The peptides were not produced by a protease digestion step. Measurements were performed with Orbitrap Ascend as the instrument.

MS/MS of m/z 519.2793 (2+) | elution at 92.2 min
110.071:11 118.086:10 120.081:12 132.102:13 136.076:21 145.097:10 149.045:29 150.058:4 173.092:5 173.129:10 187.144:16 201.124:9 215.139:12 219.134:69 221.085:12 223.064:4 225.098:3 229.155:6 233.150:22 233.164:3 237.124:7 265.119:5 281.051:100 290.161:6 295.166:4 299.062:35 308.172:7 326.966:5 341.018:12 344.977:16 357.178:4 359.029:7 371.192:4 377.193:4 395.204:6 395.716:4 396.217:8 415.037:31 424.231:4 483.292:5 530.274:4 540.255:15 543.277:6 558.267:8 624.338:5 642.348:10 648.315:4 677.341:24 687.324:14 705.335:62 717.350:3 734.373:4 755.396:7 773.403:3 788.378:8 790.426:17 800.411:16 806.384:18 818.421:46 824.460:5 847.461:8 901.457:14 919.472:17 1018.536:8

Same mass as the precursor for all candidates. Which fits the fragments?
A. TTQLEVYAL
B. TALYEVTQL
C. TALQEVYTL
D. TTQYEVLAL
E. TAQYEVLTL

C fits best. The b and y ion matches total 1 for A, 3 for B, 6 for C, 1 for D and 3 for E.

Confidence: 99%
Annotated peaks:
| m/z | ion |
|---|---|
| 132.10 | y1 |
| 233.15 | y2 |
| 396.22 | y3 |
| 173.09 | b2 |
| 543.28 | b5 |
| 642.35 | b6 |
| 215.14 | y2-H2O |
| 734.37 | y6-H2O |
| 847.46 | y7-H2O |
| 919.47 | y8-NH3 |
| 624.34 | b6-H2O |
| 788.38 | b7-NH3 |
| 145.10 | a2 |
| 136.08 | immonium Y |